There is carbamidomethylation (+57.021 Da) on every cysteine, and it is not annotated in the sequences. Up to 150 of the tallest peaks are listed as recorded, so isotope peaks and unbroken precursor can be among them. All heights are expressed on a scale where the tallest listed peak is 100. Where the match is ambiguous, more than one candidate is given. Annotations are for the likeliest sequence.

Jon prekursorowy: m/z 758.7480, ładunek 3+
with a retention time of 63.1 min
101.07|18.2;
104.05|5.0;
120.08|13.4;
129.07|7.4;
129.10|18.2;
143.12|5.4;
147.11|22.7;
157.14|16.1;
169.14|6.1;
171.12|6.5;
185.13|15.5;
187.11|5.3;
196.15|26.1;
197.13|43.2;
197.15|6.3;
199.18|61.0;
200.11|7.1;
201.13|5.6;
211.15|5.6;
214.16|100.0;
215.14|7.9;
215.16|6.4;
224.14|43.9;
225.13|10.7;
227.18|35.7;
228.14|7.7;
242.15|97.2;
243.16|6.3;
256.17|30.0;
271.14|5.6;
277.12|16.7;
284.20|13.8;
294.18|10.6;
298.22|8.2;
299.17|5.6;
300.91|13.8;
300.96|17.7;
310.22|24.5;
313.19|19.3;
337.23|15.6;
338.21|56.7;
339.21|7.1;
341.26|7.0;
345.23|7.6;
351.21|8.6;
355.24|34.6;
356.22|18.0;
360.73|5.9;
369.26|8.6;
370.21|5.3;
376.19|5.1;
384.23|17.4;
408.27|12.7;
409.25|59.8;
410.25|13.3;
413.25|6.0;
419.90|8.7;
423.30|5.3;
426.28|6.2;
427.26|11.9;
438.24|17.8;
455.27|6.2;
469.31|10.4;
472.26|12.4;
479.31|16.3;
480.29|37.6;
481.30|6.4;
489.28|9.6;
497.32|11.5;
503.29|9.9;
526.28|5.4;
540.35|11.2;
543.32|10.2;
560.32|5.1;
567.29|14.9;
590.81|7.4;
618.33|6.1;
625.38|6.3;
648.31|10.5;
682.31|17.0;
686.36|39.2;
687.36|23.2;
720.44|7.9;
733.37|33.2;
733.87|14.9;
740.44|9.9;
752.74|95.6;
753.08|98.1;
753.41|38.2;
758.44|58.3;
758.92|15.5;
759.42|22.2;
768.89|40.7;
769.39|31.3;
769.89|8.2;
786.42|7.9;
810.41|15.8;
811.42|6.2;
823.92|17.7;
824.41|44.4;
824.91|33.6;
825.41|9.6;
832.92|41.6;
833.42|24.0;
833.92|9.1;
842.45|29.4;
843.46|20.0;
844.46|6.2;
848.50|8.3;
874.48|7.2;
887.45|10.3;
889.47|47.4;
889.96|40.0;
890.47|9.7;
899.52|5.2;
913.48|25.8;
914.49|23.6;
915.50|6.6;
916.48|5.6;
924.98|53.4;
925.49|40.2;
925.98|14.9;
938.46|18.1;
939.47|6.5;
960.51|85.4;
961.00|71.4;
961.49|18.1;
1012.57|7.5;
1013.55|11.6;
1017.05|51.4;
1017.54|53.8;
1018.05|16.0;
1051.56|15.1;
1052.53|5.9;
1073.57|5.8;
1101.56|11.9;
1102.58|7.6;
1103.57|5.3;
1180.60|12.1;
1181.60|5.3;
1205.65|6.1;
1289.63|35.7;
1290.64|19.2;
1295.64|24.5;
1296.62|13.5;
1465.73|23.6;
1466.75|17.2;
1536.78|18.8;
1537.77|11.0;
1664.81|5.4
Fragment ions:
147.11  y1 +K
294.18  y2 +F
351.21  y3 +G
438.24  y4 +S
567.29  y5 +E
682.31  y6 +D
810.41  y7 +K
938.46  y8 +Q
1051.56  y9 +L
526.28  y9 2+
1180.60  y10 +E
590.81  y10 2+
1295.64  y11 +D
648.31  y11 2+
1465.73  y13 +GI
733.37  y13 2+
1536.78  y14 +A
768.89  y14 2+
832.92  y15 2+ +Q
889.47  y16 2+ +I
924.98  y17 2+ +A
960.51  y18 2+ +A
1017.05  y19 2+ +I
1073.57  y20 2+ +L
242.15  b2 +QL
355.24  b3 +I
426.28  b4 +A
497.32  b5 +A
129.10  y1-H2O
823.92  y15-H2O 2+
824.41  y15-NH3 2+
916.48  y17-NH3 2+
224.14  b2-H2O
225.13  b2-NH3
337.23  b3-H2O
338.21  b3-NH3
408.27  b4-H2O
409.25  b4-NH3
479.31  b5-H2O
480.29  b5-NH3
720.44  b7-H2O
848.50  b9-H2O
1205.65  b12-H2O
101.07  a1
214.16  a2
752.74  prec-H2O 3+
129.07  int(AG)
143.12  int(GI-CO)
157.14  int(IA-CO)
171.12  int(GI)
185.13  int(IA)
200.11  int(QA)
256.17  int(IAA)
298.22  int(LIA)
313.19  int(AIQ)
369.26  int(LIAA)
370.21  int(IQAG)
384.23  int(AAIQ)
120.08  immonium F
215.16  a2 M+1
243.16  b2 M+1
339.21  b3-NH3 M+1
410.25  b4-NH3 M+1
481.30  b5-NH3 M+1
733.87  y13 2+ M+1
753.08  prec-H2O 3+ M+1
753.41  prec-H2O 3+ M+2
769.39  y14 2+ M+1
769.89  y14 2+ M+2
824.91  y15-NH3 2+ M+1
825.41  y15-NH3 2+ M+2
833.42  y15 2+ M+1
833.92  y15 2+ M+2
889.96  y16 2+ M+1
890.47  y16 2+ M+2
925.49  y17 2+ M+1
925.98  y17 2+ M+2
939.47  y8 M+1
961.00  y18 2+ M+1
1017.54  y19 2+ M+1
1018.05  y19 2+ M+2
1181.60  y10 M+1
1466.75  y13 M+1
Candidate sequences: {"QLIAAIQAGIDELQKDESGFK": "very high, 99%"}
PTMs: none; Formula: C100H164N26O34; Theoretical neutral mass: 2273.1903 Da; Bonds covered: 19 of 20; Protein's organism: Brochothrix thermosphacta; Observed mass: 2273.222 Da; Order not fixed by the main ion series: G9-I10
Looks chimeric with: ILFEVAGVPEDVAR/2 at m/z 757.93, with b2 227.18, y3 345.23, b4 503.29, y6 686.36, y8 842.45, y9 913.48

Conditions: Digestion protease: trypsin. Instrument: Q Exactive HF-X (fragmentation by HCD).